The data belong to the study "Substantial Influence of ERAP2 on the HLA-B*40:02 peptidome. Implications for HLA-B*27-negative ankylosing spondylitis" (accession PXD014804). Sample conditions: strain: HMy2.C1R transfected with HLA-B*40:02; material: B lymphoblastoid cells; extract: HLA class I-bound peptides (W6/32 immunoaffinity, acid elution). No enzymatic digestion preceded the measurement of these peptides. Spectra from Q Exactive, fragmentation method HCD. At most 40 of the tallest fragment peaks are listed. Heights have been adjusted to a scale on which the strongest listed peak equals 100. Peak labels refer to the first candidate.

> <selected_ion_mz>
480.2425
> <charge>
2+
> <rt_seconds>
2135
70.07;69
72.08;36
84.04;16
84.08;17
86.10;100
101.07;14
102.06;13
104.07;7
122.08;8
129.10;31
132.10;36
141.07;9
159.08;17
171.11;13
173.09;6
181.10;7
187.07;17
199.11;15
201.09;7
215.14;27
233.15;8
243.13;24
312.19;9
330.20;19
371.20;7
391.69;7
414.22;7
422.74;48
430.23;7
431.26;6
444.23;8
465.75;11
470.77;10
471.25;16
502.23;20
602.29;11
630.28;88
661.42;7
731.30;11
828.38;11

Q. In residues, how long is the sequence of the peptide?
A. A total of 8 residues.

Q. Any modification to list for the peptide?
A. None.

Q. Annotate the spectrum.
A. 132.10 (y1 +L) | 233.15 (y2 +T) | 330.20 (y3 +P) | 502.23 (b4) | 630.28 (b5 +Q) | 828.38 (b7 +PT) | 215.14 (y2-H2O) | 312.19 (y3-H2O) | 602.29 (a5) | 171.11 (int. PT-CO) | 181.10 (int. PT-H2O) | 199.11 (int. PT) | 70.07 (immonium P) | 84.04 (immonium E-H2O) | 86.10 (immonium L/I) | 101.07 (immonium Q) | 102.06 (immonium E)

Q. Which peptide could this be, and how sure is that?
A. {"RDTEQPTL": "99%"}

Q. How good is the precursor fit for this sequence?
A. The deviation from the calculated m/z of 480.2433 is -1.6 ppm.